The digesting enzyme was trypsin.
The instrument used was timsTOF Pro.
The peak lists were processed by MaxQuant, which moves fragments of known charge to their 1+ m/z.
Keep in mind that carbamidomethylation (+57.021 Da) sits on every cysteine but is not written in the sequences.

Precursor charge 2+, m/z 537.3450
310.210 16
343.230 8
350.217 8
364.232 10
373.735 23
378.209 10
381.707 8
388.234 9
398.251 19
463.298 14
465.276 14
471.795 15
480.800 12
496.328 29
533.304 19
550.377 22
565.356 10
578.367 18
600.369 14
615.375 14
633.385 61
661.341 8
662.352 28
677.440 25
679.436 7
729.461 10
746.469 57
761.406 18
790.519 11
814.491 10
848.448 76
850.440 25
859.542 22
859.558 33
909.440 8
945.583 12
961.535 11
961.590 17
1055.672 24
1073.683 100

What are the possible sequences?
LTLLHVLHK
Est. probability: 0.99

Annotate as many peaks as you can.
1073.683 -> parent | 633.385 -> y5 | 746.469 -> y6 | 859.558 -> y7 | 496.328 -> y4 | 677.440 -> b6 | 373.735 -> y6^2 | 550.377 -> a5 | 578.367 -> b5 | 310.210 -> b3-H2O | 471.795 -> y8-H2O^2 | 480.800 -> y8^2 | 790.519 -> b7 | 350.217 -> int. LHV

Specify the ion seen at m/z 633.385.
Ion y5 is the peak at m/z 633.385: the last 5 residues (HVLHK), charge 1+.

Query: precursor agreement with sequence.
Using the theoretical m/z of 537.3451, one obtains an error of -0.2 ppm.